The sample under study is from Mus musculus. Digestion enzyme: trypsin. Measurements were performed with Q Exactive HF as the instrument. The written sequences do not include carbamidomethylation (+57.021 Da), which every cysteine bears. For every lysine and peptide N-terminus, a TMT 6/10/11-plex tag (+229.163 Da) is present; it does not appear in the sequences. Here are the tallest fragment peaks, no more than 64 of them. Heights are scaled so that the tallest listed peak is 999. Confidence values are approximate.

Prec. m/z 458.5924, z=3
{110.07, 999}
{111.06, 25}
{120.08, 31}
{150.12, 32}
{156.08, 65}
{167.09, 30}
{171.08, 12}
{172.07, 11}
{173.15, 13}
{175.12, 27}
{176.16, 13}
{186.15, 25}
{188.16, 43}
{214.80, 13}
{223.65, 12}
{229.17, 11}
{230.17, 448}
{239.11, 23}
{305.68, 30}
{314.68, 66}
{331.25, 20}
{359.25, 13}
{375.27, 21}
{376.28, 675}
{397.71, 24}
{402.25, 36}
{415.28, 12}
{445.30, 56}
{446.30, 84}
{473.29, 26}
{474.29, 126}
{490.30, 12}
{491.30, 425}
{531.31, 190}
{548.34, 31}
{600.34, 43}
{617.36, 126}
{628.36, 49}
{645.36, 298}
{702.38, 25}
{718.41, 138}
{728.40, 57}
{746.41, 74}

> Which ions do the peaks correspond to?
110.07	immonium H
120.08	immonium F
172.07	int GN
230.17	whole tag
239.11	int TH
314.68	y3 2+
359.25	y1-NH3
376.28	y1
446.30	a2
473.29	y2-H2O
474.29	b2
491.30	y2
531.31	b3
617.36	a4
628.36	y3
645.36	b4
718.41	a5
728.40	b5-H2O
746.41	b5

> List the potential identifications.
1. PFGNTHN[Deamidated]K (confident, 99%)

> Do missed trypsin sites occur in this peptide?
No, none.

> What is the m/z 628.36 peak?
The peak at m/z 628.36 is y3: the last 3 residues (HNK), charge 1+.